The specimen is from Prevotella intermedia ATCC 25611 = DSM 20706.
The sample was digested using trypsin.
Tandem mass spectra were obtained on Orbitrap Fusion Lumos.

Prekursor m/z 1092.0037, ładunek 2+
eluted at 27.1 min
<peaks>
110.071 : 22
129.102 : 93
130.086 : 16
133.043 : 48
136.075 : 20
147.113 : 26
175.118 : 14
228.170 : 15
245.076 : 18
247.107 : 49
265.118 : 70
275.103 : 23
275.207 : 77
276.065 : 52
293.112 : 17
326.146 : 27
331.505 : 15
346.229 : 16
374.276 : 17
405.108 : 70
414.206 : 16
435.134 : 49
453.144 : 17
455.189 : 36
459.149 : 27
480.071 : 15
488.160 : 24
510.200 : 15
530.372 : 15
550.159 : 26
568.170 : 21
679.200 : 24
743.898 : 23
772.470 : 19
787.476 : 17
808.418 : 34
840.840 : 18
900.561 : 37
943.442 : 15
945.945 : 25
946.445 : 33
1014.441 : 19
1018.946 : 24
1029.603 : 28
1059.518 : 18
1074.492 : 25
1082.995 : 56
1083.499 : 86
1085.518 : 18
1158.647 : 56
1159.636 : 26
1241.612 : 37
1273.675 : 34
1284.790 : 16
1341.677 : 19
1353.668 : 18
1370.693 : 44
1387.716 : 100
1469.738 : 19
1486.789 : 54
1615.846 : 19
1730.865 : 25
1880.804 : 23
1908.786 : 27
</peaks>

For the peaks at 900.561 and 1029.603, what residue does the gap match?
Observed 129.042, residue mass 129.043, matched to glutamate (E).

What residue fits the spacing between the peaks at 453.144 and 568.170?
Gap: 115.026 | Match: aspartate (D) | Residue mass: 115.027

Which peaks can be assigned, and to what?
147.113 [y1 +K] | 275.207 [y2 +K] | 374.276 [y3 +V] | 787.476 [y6 +REQ] | 900.561 [y7 +L] | 1029.603 [y8 +E] | 1158.647 [y9 +E] | 1273.675 [y10 +D] | 1387.716 [y11 +N] | 1486.789 [y12 +V] | 743.898 [y12 2+] | 808.418 [y13 2+ +E] | 1730.865 [y14 +D] | 945.945 [y15 2+ +C[Carbamidomethyl]] | 293.112 [b2 +EY] | 453.144 [b3 +C[Carbamidomethyl]] | 568.170 [b4 +D] | 1908.786 [b15] | 1018.946 [b16 2+ +K] | 129.102 [y1-H2O] | 130.086 [y1-NH3] | 1370.693 [y11-NH3] | 275.103 [b2-H2O] | 435.134 [b3-H2O] | 550.159 [b4-H2O] | 679.200 [b5-H2O] | 265.118 [a2] | 1880.804 [a15] | 1082.995 [precursor-H2O 2+] | 228.170 [int VK] | 245.076 [int DE] | 276.065 [int C[Carbamidomethyl]D] | 405.108 [int C[Carbamidomethyl]DE] | 414.206 [int REQ] | 488.160 [int NDEE] | 133.043 [immonium C(cam)] | 136.075 [immonium Y] | 946.445 [y15 2+ iso1] | 1083.499 [precursor-H2O 2+ iso1]

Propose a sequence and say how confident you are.
EYC[Carbamidomethyl]DEVNDEELREQVKK
Estimated probability: 0.99
Alternative assignments: nothing close

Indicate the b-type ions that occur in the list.
b2, b3, b4, b15 and b16.

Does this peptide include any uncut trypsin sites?
Missed cleavage count: 2; located after R12 and K16.

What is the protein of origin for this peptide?
Polyribonucleotide nucleotidyltransferase (pnp, A0A2M8M989), residues 233 to 249.